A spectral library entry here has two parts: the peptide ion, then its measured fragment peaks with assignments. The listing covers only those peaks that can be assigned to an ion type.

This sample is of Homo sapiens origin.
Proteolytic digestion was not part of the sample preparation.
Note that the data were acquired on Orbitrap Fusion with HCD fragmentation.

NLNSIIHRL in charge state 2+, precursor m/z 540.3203
86.096 71 immonium L/I
87.055 17 a1
110.071 22 immonium H
132.102 5 y1
173.128 11 int(SI-CO)
183.113 24 int(SI-H2O)
200.139 100 a2
201.123 4 int(SI)
202.082 7 int(NS)
211.108 10 b2-NH3
228.134 38 b2
251.151 7 int(IH)
271.177 5 y2-NH3
288.203 17 y2
294.168 5 int(HR)
297.156 7 int(LNS-H2O)
315.167 11 int(LNS)
325.151 7 b3-NH3
342.177 7 b3
408.236 14 y3-NH3
411.199 5 b4-H2O
425.263 45 y3
426.756 9 y7^2
429.210 7 b4
474.774 4 b8^2
483.298 6 y8^2
521.320 4 y4-NH3
524.284 4 b5-H2O
531.314 5 precursor-H2O^2
531.807 14 precursor-NH3^2
538.347 65 y4
651.431 24 y5
738.462 53 y6
834.493 4 y7-H2O
835.480 19 y7-NH3
852.505 99 y7
Confidence in the match: very high